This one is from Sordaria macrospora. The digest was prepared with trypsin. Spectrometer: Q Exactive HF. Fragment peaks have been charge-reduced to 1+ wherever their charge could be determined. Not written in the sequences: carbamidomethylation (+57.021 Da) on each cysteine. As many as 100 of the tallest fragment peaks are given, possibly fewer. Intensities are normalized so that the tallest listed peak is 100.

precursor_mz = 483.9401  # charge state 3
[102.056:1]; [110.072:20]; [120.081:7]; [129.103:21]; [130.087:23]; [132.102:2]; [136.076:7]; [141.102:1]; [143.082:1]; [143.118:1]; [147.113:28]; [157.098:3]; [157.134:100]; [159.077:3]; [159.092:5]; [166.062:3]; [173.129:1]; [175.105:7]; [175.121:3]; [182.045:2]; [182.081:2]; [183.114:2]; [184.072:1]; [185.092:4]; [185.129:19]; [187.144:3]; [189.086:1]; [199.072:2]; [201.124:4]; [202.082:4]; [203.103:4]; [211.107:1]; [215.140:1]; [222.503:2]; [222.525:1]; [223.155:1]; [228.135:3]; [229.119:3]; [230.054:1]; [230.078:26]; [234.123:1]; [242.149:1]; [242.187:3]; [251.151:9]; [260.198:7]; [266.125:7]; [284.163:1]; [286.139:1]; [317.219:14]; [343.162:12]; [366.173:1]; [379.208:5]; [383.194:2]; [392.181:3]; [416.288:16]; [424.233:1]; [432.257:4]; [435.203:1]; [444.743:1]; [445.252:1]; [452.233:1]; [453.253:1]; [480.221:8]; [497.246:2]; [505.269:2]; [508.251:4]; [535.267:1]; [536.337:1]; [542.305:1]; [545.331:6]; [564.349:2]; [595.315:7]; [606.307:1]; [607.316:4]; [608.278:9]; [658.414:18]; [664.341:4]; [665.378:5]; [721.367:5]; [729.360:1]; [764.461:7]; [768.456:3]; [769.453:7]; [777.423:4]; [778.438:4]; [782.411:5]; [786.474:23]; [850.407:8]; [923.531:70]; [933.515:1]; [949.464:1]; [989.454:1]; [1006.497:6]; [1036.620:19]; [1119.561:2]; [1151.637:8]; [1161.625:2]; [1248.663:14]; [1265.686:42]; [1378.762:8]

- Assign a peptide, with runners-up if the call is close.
  1) ALNDIHQLEVGIK 0.99

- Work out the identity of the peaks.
  Imm-E (102.06), Imm-H (110.07), y1-H2O (129.10), y1-NH3 (130.09), y1 (147.11), VG internal (157.10), a2 (157.13), b2 (185.13), DI-CO internal (201.12), ND-CO internal (202.08), IH-CO internal (223.16), LN internal (228.14), DI internal (229.12), ND internal (230.08), QL internal (242.15), y2-H2O (242.19), IH internal (251.15), y2 (260.20), HQ internal (266.13), EVG internal (286.14), y3 (317.22), LND internal (343.16), IHQ internal (379.21), y4 (416.29), NDIH internal (480.22), HQLE internal (508.25), y5 (545.33), y6 (658.41), b6 (664.34), y7-H2O (768.46), y7-NH3 (769.45), y7 (786.47), y8 (923.53), y9 (1036.62), y10 (1151.64), y11-NH3 (1248.66), y11 (1265.69), y12 (1378.76)

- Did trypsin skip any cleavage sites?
  None.

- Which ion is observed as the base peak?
  The annotation at m/z 157.134 is a2, which stands for the first 2 residues (AL), charge 1+, minus CO.

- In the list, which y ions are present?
  y1, y2, y3, y4, y5, y6, y7, y8, y9, y10, y11 and y12.